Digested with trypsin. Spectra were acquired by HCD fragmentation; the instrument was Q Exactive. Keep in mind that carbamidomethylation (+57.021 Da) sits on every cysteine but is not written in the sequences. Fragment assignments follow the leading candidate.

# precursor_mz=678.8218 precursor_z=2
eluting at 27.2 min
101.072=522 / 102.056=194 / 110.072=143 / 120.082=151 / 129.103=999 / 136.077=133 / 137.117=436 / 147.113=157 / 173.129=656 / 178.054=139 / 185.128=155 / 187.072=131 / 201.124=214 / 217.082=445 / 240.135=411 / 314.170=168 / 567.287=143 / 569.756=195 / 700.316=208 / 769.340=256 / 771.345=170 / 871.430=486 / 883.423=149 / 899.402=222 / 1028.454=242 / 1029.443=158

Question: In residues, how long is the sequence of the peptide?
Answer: 12 residues long.

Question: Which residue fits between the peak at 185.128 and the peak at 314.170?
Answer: The spacing of 129.042 matches glutamate (E), whose residue mass is 129.043.

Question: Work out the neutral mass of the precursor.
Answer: The expression (m/z − 1.00728) × 2 evaluates to 1355.629 Da.

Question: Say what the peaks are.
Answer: [(185.13, "y1"), (314.17, "y2"), (700.32, "y6"), (771.35, "y7"), (1028.45, "y9"), (201.12, "b2"), (569.76, "y10-H2O++"), (173.13, "a2"), (101.07, "imm Q"), (102.06, "imm E")]

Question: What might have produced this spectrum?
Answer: SLQEQADAAEER(+10), 0.99

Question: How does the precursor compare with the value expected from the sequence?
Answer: Using the theoretical m/z of 678.8169, one obtains an error of +7.2 ppm.

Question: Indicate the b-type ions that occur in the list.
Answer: b2.

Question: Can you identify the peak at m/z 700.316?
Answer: That peak, m/z 700.316, is y6: the last 6 residues (DAAEER), charge 1+.

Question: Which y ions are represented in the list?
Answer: y1, y2, y6, y7 and y9.